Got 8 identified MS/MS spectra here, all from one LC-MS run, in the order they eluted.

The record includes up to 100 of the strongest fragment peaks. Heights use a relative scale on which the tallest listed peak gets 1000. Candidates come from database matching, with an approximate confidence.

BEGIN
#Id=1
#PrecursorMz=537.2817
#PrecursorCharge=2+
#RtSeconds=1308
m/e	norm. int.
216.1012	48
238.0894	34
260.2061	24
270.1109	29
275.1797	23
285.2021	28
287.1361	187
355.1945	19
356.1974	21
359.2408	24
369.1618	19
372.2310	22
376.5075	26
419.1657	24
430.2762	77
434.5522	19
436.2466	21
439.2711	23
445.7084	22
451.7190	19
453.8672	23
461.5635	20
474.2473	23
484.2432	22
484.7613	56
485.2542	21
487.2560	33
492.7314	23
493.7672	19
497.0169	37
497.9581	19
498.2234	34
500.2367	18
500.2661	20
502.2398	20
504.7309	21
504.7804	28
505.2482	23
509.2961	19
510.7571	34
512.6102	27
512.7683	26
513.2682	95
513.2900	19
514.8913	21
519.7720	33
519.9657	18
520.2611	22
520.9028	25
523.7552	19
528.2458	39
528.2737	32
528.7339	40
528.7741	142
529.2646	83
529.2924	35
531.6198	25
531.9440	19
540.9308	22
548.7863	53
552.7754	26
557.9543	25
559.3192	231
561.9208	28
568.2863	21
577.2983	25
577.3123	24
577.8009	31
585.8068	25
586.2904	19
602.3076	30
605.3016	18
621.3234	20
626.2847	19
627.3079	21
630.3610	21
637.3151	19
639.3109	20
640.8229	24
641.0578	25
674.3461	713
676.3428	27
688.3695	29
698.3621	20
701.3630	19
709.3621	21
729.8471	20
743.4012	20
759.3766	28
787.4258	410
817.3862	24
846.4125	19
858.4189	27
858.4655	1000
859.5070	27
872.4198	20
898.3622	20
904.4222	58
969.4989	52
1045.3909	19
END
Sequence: SQALDEAAIR (secure)
Mass error: -2.3 ppm | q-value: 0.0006 | Protein's organism: Bos taurus
Peak labels:
y_3: 359.2408
y_4: 430.2762
y_5: 559.3192
y_6: 674.3461
y_7: 787.4258
y_8: 858.4655
y_9++: 493.7672
b_2: 216.1012
b_3: 287.1361
y_9-NH3: 969.4989
y_9-H2O++: 484.7613
y_9-NH3++: 485.2542
b_3-NH3: 270.1109
b_5-NH3: 498.2234
b_6-H2O: 626.2847
prec-H2O++: 528.2737
prec-NH3++: 528.7741

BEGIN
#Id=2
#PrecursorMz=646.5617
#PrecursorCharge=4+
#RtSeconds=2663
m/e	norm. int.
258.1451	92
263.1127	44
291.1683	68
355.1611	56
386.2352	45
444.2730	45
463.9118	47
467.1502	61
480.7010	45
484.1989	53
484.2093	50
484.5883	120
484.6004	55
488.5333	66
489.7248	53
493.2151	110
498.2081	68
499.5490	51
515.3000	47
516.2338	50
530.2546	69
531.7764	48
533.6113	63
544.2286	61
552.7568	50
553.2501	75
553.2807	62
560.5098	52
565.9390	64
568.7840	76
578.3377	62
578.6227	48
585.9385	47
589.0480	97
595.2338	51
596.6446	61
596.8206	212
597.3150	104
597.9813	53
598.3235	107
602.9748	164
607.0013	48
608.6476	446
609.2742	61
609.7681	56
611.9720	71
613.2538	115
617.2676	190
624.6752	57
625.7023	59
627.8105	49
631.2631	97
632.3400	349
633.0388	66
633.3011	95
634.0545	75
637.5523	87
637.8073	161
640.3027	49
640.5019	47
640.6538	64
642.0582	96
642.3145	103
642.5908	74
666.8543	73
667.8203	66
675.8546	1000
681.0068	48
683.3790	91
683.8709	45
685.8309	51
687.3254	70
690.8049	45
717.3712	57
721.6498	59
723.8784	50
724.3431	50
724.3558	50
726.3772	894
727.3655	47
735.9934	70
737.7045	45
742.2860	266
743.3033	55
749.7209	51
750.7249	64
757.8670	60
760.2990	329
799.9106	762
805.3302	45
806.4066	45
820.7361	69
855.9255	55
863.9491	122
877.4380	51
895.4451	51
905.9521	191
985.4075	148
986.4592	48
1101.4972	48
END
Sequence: EKEEDEPQFTSAGENFNKLVSGK (secure)
Mass error: +1.6 ppm | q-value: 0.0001 | Protein's organism: Bos taurus
Peak labels:
y_3: 291.1683
y_11++: 596.8206
y_12++: 632.3400
y_13++: 675.8546
y_14++: 726.3772
y_14+++: 484.5883
y_15++: 799.9106
y_15+++: 533.6113
y_16++: 863.9491
y_17+++: 608.6476
b_2: 258.1451
b_4: 516.2338
b_5: 631.2631
b_6: 760.2990
b_8: 985.4075
b_8++: 493.2151
b_10++: 617.2676
y_13-H2O++: 666.8543
y_14-H2O++: 717.3712
b_5-H2O: 613.2538
b_6-H2O: 742.2860
b_8-H2O++: 484.1989
prec-H2O++++: 642.0582
int. EPQ: 355.1611
prec-H2O++++ M+1: 642.3145

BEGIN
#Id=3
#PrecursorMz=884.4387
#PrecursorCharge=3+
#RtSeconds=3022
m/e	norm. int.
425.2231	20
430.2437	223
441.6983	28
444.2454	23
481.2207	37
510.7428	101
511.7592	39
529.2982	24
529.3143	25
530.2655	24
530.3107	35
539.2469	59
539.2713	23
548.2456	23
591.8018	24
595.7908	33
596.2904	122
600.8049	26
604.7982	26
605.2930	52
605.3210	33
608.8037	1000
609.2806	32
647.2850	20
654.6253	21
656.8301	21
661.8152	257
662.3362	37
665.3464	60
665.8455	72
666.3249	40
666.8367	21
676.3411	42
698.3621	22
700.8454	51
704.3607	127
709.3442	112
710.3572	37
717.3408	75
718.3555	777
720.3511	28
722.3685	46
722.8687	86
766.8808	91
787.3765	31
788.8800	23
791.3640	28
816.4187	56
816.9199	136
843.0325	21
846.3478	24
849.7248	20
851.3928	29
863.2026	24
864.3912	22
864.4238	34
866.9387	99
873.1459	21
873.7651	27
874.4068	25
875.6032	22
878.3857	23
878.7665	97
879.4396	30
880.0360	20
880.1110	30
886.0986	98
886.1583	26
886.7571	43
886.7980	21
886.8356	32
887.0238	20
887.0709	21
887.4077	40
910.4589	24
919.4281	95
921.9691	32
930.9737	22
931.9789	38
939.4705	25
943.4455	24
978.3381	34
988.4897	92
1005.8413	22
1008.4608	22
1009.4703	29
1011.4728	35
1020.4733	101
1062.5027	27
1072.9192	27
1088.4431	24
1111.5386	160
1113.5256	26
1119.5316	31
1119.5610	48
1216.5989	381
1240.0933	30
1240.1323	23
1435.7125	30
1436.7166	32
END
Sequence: DKLSDSAYQSINIPVTQDM(+15.99)VPSAR (secure)
Mass error: +1.3 ppm | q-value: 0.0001 | Protein's organism: Bos taurus
Peak labels:
y_4: 430.2437
y_5: 529.3143
y_6: 676.3411
y_7: 791.3640
y_8: 919.4281
y_9: 1020.4733
y_9++: 510.7428
y_10: 1119.5316
y_11: 1216.5989
y_11++: 608.8037
y_12++: 665.3464
y_13++: 722.3685
b_4: 444.2454
b_7: 717.3408
b_9: 1008.4608
b_10++: 548.2456
b_11++: 604.7982
b_12++: 661.8152
b_13: 1435.7125
b_13++: 718.3555
b_14++: 766.8808
b_15++: 816.4187
b_16++: 866.9387
b_17++: 930.9737
b_18++: 988.4897
b_20++: 1111.5386
y_12-NH3++: 656.8301
b_10-H2O++: 539.2469
b_11-H2O++: 595.7908
b_11-NH3++: 596.2904
b_13-H2O++: 709.3442
b_17-H2O++: 921.9691
prec-NH3+++: 878.7665
y_12++ M+1: 665.8455
b_13 M+1: 1436.7166

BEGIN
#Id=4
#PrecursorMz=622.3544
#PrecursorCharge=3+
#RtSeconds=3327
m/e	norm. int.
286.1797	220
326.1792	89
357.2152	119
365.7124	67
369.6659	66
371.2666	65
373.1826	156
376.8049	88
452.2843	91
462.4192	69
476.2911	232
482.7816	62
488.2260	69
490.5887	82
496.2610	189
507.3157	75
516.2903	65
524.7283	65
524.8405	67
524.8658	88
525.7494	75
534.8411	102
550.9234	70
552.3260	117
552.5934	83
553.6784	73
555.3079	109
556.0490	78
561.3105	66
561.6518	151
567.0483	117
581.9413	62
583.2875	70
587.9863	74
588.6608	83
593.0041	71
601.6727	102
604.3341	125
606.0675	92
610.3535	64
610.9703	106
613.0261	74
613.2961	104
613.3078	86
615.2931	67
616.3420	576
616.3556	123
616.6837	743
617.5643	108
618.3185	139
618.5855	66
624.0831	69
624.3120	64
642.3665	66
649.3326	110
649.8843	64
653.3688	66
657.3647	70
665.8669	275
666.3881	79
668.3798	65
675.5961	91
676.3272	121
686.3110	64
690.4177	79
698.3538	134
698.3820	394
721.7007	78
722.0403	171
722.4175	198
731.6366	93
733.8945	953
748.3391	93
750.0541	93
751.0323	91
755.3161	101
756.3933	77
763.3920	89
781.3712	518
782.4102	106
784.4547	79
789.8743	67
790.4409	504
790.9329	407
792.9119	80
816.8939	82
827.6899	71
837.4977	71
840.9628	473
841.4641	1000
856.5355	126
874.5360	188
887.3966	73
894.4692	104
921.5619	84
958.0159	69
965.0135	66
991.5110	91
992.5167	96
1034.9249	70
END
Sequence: ALTLAYKLPLGSTEYPK (probable)
Mass error: +3.6 ppm | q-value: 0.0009 | Protein's organism: Bos taurus
Peak labels:
y_7: 781.3712
y_8: 894.4692
y_9: 991.5110
y_9++: 496.2610
y_12++: 698.3820
y_13++: 733.8945
y_14++: 790.4409
y_15++: 840.9628
b_3: 286.1797
b_8: 874.5360
b_5-H2O: 452.2843
b_8-H2O: 856.5355
prec-H2O+++: 616.3420
prec-NH3+++: 616.6837
int. LAYK: 476.2911
y_9 M+1: 992.5167

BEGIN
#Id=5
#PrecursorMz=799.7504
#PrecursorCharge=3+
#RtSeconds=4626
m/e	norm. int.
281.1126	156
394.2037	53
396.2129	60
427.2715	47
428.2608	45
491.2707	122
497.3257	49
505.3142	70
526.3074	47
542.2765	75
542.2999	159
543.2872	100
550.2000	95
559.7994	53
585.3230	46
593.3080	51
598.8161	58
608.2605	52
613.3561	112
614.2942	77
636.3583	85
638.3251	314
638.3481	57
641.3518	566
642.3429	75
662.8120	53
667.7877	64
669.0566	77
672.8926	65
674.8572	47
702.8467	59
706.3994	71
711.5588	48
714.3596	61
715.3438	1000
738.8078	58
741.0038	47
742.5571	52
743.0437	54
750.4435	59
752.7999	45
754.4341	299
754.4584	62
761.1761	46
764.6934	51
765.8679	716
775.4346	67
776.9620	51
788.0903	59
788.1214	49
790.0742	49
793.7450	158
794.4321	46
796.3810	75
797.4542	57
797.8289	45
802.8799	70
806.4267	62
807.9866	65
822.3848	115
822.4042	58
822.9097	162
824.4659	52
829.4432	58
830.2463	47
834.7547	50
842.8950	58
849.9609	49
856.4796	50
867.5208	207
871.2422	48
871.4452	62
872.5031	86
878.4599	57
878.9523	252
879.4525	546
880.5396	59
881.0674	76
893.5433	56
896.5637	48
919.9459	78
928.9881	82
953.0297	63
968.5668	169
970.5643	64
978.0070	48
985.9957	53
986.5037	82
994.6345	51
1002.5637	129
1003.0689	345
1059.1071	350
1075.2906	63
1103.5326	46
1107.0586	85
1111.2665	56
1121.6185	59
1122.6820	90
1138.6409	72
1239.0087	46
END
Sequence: ALELDVLLTPM(+15.99)M(+15.99)GPALDLNGPGK (probable)
Mass error: -1.6 ppm | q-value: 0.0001 | Protein's organism: Bos taurus
Peak labels:
y_10++: 491.2707
y_12++: 593.3080
y_14++: 715.3438
y_15++: 765.8679
y_16++: 822.4042
y_17++: 878.9523
y_19++: 985.9957
y_21++: 1107.0586
b_5: 542.2765
b_6: 641.3518
b_7: 754.4341
b_8: 867.5208
b_9: 968.5668
a_6: 613.3561
prec-H2O+++: 793.7450
y_19++ M+1: 986.5037

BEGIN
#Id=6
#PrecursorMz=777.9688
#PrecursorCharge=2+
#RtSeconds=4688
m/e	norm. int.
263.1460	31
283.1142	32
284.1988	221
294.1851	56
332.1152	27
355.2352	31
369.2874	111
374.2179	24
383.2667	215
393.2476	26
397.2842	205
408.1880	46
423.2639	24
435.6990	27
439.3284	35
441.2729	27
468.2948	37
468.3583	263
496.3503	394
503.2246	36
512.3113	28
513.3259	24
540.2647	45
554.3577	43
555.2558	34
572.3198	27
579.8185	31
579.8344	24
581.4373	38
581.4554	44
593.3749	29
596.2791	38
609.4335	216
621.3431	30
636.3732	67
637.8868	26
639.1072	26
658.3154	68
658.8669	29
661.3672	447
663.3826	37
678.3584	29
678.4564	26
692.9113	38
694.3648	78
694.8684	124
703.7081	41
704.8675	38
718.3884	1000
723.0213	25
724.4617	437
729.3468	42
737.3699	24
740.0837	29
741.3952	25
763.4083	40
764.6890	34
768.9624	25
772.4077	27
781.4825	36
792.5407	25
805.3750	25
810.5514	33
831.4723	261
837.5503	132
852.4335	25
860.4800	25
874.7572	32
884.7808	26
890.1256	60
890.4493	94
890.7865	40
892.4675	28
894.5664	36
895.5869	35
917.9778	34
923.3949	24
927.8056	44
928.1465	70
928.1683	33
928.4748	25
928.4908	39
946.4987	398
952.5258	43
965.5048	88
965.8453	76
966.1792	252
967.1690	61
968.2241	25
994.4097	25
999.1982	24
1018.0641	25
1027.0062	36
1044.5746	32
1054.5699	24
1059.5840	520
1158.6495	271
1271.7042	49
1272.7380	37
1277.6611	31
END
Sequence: LGIIVLDIGPGNVFK (secure)
Mass error: +3.2 ppm | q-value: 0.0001 | Protein's organism: Bos taurus
Peak labels:
y_2: 294.1851
y_3: 393.2476
y_6: 661.3672
y_7: 718.3884
y_8: 831.4723
y_9: 946.4987
y_10: 1059.5840
y_11: 1158.6495
y_11++: 579.8344
y_12++: 636.3732
y_13++: 692.9113
b_3: 284.1988
b_4: 397.2842
b_5: 496.3503
b_6: 609.4335
b_7: 724.4617
b_8: 837.5503
b_9: 894.5664
y_9-H2O: 928.4908
a_4: 369.2874
a_5: 468.3583
a_6: 581.4373
prec-H2O++: 768.9624
int. GIIV: 383.2667
int. IIVL: 439.3284
int. IVLD: 441.2729

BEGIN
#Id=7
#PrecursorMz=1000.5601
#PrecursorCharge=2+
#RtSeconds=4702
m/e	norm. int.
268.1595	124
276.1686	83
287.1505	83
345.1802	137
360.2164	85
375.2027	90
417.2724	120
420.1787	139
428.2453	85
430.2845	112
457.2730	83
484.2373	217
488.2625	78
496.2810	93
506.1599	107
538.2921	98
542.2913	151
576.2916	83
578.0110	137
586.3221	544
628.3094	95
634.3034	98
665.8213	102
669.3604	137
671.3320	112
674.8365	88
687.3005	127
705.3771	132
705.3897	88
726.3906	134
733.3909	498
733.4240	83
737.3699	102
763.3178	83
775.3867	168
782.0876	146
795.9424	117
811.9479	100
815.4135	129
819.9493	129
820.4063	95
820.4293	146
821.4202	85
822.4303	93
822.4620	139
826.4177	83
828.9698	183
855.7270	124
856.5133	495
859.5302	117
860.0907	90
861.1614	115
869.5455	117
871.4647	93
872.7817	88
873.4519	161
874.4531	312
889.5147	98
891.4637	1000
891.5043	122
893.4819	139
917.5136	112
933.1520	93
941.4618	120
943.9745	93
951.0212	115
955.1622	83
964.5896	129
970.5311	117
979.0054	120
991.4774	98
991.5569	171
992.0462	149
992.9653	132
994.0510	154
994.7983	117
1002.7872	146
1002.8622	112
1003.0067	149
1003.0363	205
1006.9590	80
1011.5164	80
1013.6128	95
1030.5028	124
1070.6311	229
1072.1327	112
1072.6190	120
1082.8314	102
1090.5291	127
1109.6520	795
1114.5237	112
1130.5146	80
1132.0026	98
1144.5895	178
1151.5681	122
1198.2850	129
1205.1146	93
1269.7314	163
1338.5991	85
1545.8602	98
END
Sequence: VPFLEFSAPGVPTGVELLK (probable)
Mass error: +1.3 ppm | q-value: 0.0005 | Protein's organism: Bos taurus
Peak labels:
y_8: 856.5133
y_11: 1109.6520
y_16++: 828.9698
y_18++: 951.0212
b_4: 457.2730
b_5: 586.3221
b_6: 733.3909
b_7: 820.4293
b_8: 891.4637
b_11: 1144.5895
y_16-H2O++: 819.9493
y_17-H2O++: 893.4819
b_8-H2O: 873.4519
prec-H2O++: 991.5569
prec-NH3++: 992.0462
int. PTGVE: 484.2373

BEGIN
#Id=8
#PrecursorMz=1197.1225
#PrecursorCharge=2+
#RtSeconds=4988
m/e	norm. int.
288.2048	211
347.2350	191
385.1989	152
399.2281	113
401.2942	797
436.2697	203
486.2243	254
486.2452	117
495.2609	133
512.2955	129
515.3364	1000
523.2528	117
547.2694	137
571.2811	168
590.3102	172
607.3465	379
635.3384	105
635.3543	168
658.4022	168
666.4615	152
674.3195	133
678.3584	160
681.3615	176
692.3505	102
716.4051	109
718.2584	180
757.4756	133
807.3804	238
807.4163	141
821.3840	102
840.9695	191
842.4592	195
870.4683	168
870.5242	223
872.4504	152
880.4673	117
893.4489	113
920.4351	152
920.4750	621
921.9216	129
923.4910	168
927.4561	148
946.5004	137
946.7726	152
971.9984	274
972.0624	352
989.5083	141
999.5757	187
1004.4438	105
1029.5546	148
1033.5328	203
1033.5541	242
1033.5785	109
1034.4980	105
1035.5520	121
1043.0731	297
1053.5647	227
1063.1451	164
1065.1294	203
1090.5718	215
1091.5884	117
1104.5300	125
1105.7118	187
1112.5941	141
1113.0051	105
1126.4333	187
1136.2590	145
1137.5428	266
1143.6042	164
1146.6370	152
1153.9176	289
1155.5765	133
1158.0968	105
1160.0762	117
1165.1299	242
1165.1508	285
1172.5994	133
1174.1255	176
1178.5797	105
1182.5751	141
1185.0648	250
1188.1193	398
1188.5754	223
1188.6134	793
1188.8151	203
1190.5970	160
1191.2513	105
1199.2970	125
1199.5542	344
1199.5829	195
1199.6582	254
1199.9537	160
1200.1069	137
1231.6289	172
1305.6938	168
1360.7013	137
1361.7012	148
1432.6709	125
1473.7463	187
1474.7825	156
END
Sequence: ATYSVLGDILGSAM(+15.99)QNLQNLLR (secure)
Mass error: -4.8 ppm | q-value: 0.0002 | Protein's organism: Bos taurus
Peak labels:
y_2: 288.2048
y_3: 401.2942
y_4: 515.3364
y_7: 870.5242
y_12: 1360.7013
y_19++: 1029.5546
b_6: 635.3384
b_7: 692.3505
b_8: 807.3804
b_9: 920.4750
b_10: 1033.5541
b_11: 1090.5718
y_15-H2O++: 842.4592
a_6: 607.3465
prec-CH4SO++: 1165.1299
prec-H2O++: 1188.1193
prec-NH3++: 1188.6134
y_12 M+1: 1361.7012

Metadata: Sample origin: Bos taurus. Enzymatic digestion was performed using trypsin. Measurements were performed with timsTOF Pro as the instrument.